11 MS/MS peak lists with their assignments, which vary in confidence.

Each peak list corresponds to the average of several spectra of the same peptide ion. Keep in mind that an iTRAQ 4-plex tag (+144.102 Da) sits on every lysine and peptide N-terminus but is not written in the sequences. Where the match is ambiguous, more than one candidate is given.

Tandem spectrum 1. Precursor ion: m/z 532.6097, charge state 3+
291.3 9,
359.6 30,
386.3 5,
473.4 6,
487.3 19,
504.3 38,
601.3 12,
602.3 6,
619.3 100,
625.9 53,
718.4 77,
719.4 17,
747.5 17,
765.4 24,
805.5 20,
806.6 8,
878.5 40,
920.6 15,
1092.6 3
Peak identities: 504.3 = y5; 619.3 = y6; 718.4 = y7; 359.6 = y7^2; 765.4 = b6; 878.5 = b7; 1092.6 = b9; 625.9 = b11^2; 487.3 = y5-17; 601.3 = y6-18; 747.5 = b6-18; 719.4 = y7+i
Peptide call: GGYEITIVDASNGR
Confidence: 90%
Modified residues: only the fixed ones; Elemental formula: C65[13C]3H110N19[15N]O24; Source protein: Cytochrome f (petA, P56771); Location: 223-236

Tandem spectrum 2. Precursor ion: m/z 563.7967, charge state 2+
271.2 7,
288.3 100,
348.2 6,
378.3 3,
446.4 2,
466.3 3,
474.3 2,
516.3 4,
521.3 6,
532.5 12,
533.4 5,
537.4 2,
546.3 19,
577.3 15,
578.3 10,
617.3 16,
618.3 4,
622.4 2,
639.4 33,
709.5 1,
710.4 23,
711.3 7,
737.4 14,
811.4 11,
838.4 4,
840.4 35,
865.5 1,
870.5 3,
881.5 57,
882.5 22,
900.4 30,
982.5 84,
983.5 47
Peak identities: 288.3 = y2; 617.3 = y5; 881.5 = y7; 639.4 = b4; 710.4 = b5; 271.2 = y2-17; 811.4 = a6; 618.3 = y5+i; 711.3 = b5+i; 882.5 = y7+i
Peptide call: TYTEAEIR
Confidence: 98%
Modified residues: only the fixed ones; Elemental formula: C46[13C]3H79N12[15N]O17; Source protein: Phosphoglucan, water dikinase, chloroplastic (GWD3, Q6ZY51); Location: 660-667

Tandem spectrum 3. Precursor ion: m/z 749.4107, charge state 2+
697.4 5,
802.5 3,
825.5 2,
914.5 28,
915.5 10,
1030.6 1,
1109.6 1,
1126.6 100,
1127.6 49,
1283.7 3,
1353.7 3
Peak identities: 914.5 = y9; 1126.6 = y11; 697.4 = b6; 825.5 = b8; 1109.6 = y11-17; 915.5 = y9+i; 1127.6 = y11+i
Peptide call: AGVPDLGAAQDLAR
Confidence: 90%
Modified residues: only the fixed ones; Elemental formula: C61[13C]3H108N19[15N]O21; Source protein: Protein PLASTID TRANSCRIPTIONALLY ACTIVE 16, chloroplastic (PTAC16, Q9STF2); Location: 120-133

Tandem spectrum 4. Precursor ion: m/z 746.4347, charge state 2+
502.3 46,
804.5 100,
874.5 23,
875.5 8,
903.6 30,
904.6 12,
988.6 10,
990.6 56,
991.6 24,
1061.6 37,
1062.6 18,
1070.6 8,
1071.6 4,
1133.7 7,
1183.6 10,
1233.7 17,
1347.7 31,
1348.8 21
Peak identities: 804.5 = y6; 903.6 = y7; 990.6 = y8; 1061.6 = y9; 1233.7 = y11; 502.3 = b4; 874.5 = b8; 1070.6 = b10-18; 1183.6 = b11-18; 875.5 = b8+i; 904.6 = y7+i; 991.6 = y8+i; 1062.6 = y9+i
Peptide call: NTAASVGEITLK
Confidence: 99%
Modified residues: only the fixed ones; Elemental formula: C59[13C]6H114N16[15N]2O21

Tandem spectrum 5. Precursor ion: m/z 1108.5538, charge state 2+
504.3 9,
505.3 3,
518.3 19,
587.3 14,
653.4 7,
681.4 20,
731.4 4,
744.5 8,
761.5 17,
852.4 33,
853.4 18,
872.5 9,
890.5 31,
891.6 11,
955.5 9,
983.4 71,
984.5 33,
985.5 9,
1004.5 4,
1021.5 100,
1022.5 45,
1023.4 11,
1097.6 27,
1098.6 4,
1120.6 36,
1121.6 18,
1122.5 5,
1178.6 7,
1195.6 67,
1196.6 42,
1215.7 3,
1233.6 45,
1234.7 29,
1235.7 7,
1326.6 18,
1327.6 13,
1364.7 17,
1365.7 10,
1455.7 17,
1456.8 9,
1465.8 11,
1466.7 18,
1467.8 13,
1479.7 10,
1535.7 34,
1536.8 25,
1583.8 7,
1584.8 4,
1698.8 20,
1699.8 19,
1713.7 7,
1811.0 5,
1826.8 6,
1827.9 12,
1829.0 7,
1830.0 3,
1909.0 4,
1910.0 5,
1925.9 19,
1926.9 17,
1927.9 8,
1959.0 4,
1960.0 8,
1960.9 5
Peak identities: 504.3 = y3; 761.5 = y5; 890.5 = y6; 1021.5 = y7; 1120.6 = y8; 1233.6 = y9; 1364.7 = y10; 1535.7 = y12; 1698.8 = y13; 1827.9 = y14; 1959.0 = y15; 518.3 = b3; 681.4 = b4; 852.4 = b6; 983.4 = b7; 1195.6 = b9; 1326.6 = b10; 1455.7 = b11; 1583.8 = b12; 1826.8 = b14; 1925.9 = b15; 744.5 = y5-17; 872.5 = y6-18; 1004.5 = y7-17; 1215.7 = y9-18; 1811.0 = y14-17; 1178.6 = b9-17; 1909.0 = b15-17; 653.4 = a4; 955.5 = a7; 505.3 = y3+i; 853.4 = b6+i; 891.6 = y6+i; 984.5 = b7+i; 1022.5 = y7+i; 1121.6 = y8+i; 1196.6 = b9+i; 1234.7 = y9+i; 1327.6 = b10+i; 1365.7 = y10+i; 1456.8 = b11+i; 1536.8 = y12+i; 1584.8 = b12+i; 1699.8 = y13+i; 1829.0 = y14+i; 1910.0 = b15-17+i; 1926.9 = b15+i
Peptide call: LMEYGNMLVMEQENVK
Confidence: 99%
Modified residues: only the fixed ones; Elemental formula: C90[13C]6H158N22[15N]2O29S3; Source protein: Ribulose bisphosphate carboxylase/oxygenase activase, chloroplastic (RCA, P10896); Location: 393-408

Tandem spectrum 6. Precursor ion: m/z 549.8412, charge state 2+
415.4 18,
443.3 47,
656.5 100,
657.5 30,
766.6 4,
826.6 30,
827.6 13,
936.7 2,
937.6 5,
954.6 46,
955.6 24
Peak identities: 656.5 = y6; 826.6 = y8; 443.3 = b3; 766.6 = b6; 415.4 = a3; 657.5 = y6+i; 827.6 = y8+i
Peptide call: QGIPLITGR
Confidence: 90%
Modified residues: only the fixed ones; Elemental formula: C46[13C]3H87N14[15N]O13; Source protein: Cytochrome b559 subunit alpha (psbE, P56779); Location: 61-69

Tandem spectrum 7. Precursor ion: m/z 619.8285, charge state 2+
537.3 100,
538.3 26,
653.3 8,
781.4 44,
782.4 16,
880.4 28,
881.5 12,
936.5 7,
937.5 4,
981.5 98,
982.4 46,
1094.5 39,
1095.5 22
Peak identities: 537.3 = y4; 781.4 = y6; 880.4 = y7; 981.5 = y8; 936.5 = b7; 538.3 = y4+i; 782.4 = y6+i; 881.5 = y7+i; 937.5 = b7+i; 982.4 = y8+i
Peptide call: ITVEDYAQR
Confidence: 99%
Modified residues: only the fixed ones; Elemental formula: C51[13C]3H87N14[15N]O18; Source protein: Lipoxygenase 2, chloroplastic (LOX2, P38418); Location: 119-127

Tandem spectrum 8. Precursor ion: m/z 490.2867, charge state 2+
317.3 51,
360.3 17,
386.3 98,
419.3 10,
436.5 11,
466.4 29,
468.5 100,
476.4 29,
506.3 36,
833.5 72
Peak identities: 317.3 = b2; 386.3 = b3-18
Peptide call: ATSVGEK
Confidence: 60%

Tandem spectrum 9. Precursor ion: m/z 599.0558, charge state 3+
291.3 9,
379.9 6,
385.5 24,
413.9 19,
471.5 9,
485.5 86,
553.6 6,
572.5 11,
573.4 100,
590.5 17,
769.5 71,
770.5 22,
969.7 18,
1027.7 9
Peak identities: 291.3 = y1; 573.4 = y4; 769.5 = y6; 385.5 = y6^2; 413.9 = y7^2; 969.7 = b6; 485.5 = b6^2; 553.6 = b8-18^2; 770.5 = y6+i
Peptide call: KNILVIGPVPGQK
Confidence: 90%
Modified residues: only the fixed ones; Elemental formula: C75[13C]9H147N20[15N]3O19; Source protein: Cytochrome f (petA, P56771); Location: 145-157

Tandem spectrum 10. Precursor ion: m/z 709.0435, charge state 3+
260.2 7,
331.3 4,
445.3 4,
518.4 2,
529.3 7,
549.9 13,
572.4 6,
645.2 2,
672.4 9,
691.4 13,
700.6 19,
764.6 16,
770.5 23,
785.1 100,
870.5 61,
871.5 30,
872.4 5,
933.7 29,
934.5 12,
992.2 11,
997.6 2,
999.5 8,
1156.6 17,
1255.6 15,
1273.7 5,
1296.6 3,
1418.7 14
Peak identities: 870.5 = y7; 549.9 = y9^2; 785.1 = y14^2; 933.7 = y17^2; 260.2 = b1; 770.5 = b7; 1156.6 = b10; 1255.6 = b11; 1418.7 = b12; 529.3 = a4; 999.5 = a9; 871.5 = y7+i
Peptide call: N[+0.9840]IAIGGVQEEVYHPNALR
Confidence: 90%
Modified residues: deamidation on N1; Elemental formula: C91[13C]3H149N26[15N]O29; Source protein: Aquaporin TIP1-2 (TIP1-2, Q41963); Location: 5-22

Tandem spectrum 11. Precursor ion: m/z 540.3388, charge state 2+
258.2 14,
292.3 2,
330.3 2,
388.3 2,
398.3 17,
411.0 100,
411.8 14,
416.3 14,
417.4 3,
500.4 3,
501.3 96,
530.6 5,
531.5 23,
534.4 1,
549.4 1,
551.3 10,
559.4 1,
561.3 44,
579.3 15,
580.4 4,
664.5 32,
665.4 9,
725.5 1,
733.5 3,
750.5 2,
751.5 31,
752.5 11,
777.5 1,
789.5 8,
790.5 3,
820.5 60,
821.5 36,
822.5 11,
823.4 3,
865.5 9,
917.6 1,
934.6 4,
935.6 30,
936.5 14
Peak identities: 501.3 = y3; 664.5 = y4; 751.5 = y5; 416.3 = b3; 579.3 = b4; 789.5 = b6; 733.5 = y5-18; 398.3 = b3-18; 561.3 = b4-18; 388.3 = a3; 551.3 = a4; 531.5 = precursor-18^2; 417.4 = b3+i; 580.4 = b4+i; 665.4 = y4+i; 752.5 = y5+i; 790.5 = b6+i
Peptide call: ALSYPLK
Confidence: 90%
Alternative assignments: LASYPLK, 5%
Two adjacent residues could be the other way round.
Modified residues: only the fixed ones; Elemental formula: C46[13C]6H86N10[15N]2O12

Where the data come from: The sample material stems from Arabidopsis thaliana. Peptide fragmentation: CID. MS2 resolution: low (0.5 m/z tolerance).